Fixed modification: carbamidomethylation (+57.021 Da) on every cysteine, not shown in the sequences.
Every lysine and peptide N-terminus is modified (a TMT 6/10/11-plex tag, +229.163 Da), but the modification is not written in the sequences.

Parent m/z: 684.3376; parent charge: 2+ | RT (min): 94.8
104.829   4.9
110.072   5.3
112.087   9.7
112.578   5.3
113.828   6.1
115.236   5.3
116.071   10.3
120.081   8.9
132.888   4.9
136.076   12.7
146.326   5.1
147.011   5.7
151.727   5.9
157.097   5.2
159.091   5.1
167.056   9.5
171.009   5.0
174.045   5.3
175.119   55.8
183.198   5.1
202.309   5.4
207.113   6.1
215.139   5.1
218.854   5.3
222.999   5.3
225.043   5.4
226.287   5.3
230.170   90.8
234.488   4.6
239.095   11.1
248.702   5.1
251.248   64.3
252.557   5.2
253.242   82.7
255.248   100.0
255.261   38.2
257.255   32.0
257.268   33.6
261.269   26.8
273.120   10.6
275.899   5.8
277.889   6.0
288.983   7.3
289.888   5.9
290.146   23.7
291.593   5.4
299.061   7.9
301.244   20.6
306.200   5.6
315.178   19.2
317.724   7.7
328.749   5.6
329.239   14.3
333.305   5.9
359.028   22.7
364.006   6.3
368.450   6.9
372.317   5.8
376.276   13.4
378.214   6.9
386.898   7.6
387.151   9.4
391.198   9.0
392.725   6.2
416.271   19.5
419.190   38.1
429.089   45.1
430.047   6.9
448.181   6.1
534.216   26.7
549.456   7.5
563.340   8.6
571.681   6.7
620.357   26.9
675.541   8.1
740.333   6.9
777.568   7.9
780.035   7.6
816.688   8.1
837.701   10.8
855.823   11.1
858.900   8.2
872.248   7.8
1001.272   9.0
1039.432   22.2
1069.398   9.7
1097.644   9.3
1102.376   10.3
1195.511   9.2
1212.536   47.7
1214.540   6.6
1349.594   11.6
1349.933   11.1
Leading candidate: VSFGVDDEDR, probability 0.99
Chemical formula: C55[13C]4H91N14[15N]O22; Theoretical neutral mass: 1366.6568 Da; Share of listed intensity explained: 29%; Measured neutral mass: 1366.661 Da
Assignments:
imm. R-NH3 112.087
imm. F 120.081
y1 175.119
cleaved tag 230.170
y2-NH3 273.120
y2 290.146
a1 301.244
b1 329.239
int GVDD 387.151
int SFGV 391.198
b2 416.271
y3 419.190
y4 534.216
b3 563.340
b4 620.357
y9 1039.432

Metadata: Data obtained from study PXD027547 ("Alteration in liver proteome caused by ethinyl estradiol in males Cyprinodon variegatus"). Sample origin: Cyprinodon variegatus. The sample: run type: fraction series; material: liver; sex: male; TMT mix: 5 ethinyl estradiol 100 ng/L pools and 5 solvent control (DMSO) pools; time: 7 days exposure. For digestion, trypsin was used. Instrument of acquisition: LTQ Orbitrap Elite.